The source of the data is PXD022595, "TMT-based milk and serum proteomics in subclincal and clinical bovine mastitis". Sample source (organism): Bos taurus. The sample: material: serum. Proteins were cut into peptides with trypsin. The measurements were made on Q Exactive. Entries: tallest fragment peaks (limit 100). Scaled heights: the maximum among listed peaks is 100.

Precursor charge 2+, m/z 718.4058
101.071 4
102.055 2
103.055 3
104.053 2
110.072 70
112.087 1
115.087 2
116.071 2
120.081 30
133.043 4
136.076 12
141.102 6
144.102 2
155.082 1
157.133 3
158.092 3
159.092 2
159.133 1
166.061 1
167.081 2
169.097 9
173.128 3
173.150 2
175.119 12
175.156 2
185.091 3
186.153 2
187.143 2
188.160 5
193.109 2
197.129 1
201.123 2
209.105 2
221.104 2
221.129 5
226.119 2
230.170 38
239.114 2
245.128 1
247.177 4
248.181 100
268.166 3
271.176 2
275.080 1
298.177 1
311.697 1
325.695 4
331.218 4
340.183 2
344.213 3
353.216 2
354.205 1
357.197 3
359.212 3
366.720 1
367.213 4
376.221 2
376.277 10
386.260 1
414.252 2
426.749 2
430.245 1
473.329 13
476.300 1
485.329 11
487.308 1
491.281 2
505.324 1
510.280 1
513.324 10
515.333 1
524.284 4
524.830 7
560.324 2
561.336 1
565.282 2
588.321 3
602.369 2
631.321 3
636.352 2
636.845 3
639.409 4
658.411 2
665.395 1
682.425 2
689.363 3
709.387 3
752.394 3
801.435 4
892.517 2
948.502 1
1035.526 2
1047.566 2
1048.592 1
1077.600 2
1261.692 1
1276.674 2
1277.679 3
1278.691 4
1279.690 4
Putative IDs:
#1 [+229.1629]-EASNLGFSLLR [90%]
Elemental formula: C61[13C]4H107N16[15N]O19
Monoisotopic mass: 1434.8034 Da
Matched intensity: 21%
Backbone bonds with an ion: 7 of 10
Measured neutral mass: 1434.797 Da
Matched peaks: 102.055 -> Imm-E, 112.087 -> Imm-R-NH3, 120.081 -> Imm-F, 158.092 -> y1-NH3, 175.119 -> y1, 230.170 -> intact tag, 271.176 -> y2-NH3, 331.218 -> a1, 359.212 -> b1, 430.245 -> b2, 631.321 -> b4, 801.435 -> b6, 948.502 -> b7, 1035.526 -> b8, 1077.600 -> y10, 1261.692 -> b10